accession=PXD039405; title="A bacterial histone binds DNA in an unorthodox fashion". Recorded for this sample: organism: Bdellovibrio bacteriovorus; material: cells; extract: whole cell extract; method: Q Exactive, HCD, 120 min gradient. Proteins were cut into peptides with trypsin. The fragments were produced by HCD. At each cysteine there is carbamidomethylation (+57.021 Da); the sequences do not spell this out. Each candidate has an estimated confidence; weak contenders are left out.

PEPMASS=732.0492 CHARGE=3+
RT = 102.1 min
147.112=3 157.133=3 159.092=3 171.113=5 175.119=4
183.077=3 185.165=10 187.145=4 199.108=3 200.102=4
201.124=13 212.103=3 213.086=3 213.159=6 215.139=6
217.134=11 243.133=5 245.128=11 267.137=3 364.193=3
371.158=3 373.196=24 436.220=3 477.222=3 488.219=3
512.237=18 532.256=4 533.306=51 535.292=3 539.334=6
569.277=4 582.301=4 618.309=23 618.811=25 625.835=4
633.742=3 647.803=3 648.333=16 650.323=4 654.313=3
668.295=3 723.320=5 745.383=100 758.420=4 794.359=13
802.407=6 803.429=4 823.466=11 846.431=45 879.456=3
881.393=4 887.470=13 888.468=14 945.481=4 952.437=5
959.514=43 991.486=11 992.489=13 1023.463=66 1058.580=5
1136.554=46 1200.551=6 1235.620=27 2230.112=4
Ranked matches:
* AQEWAHASAAIVITPDGTISR - 99%
Mods: none
Molecular formula: C96H152N28O31
Intensity explained: 78%
Backbone bonds with an ion: 13 of 20
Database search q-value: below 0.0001
Protein: Photosynthetic protein synthase I (B9G79_16895, A0A1Z3NCH1)
Location: 187-207
Neutral mass: 2193.126 Da
Order taken from the database: A1-Q2, E3-H6, G17-S20
Matched peaks: y1 175.119; y5 533.306; y6 648.333; y7 745.383; y7++ 373.196; y8 846.431; y9 959.514; y10 1058.580; b2 200.102; b6 723.320; b7 794.359; b8 881.393; b9 952.437; b10 1023.463; b10++ 512.237; b11 1136.554; b12 1235.620; b12++ 618.309; y2-NH3 245.128; y7-H2O++ 364.193; b2-NH3 183.077; internal TP-CO 171.113; internal IV-CO 185.165; internal IT-CO 187.145; internal TP 199.108; internal IS 201.124; internal PD 213.086; internal IV 213.159; internal IT 215.139; internal TPDG 371.158; W immonium 159.092; b12++ 13C 618.811